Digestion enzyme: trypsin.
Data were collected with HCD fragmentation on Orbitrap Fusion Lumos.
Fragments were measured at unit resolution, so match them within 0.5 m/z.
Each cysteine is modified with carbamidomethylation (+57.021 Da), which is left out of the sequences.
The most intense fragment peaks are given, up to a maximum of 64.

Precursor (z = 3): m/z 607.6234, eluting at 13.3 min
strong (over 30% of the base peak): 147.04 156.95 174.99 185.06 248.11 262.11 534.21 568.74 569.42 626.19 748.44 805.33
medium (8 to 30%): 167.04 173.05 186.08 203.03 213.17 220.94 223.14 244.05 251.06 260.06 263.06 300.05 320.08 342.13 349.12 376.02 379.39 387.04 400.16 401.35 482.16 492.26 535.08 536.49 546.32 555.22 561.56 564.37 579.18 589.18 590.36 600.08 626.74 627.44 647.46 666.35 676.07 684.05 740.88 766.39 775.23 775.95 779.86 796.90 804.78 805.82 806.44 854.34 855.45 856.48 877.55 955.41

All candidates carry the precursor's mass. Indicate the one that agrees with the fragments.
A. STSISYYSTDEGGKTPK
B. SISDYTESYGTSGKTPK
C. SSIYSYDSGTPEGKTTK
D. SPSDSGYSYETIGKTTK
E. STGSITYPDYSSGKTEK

D, i.e. SPSDSGYSYETIGKTTK. Counting the matched b and y ions gives 3 for A, 4 for B, 5 for C, 12 for D and 1 for E.

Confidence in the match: 99%
Labelled peaks:
y1 147.04
a2 156.95
b2-H2O 167.04
y3²⁺ 174.99
b2 185.06
a3 244.05
y2 248.11
y3 349.12
b4 387.04
y5 534.21
y5+i 535.08
y10²⁺ 564.37
y6 647.46
y7 748.44
y14²⁺ 775.23
y8 877.55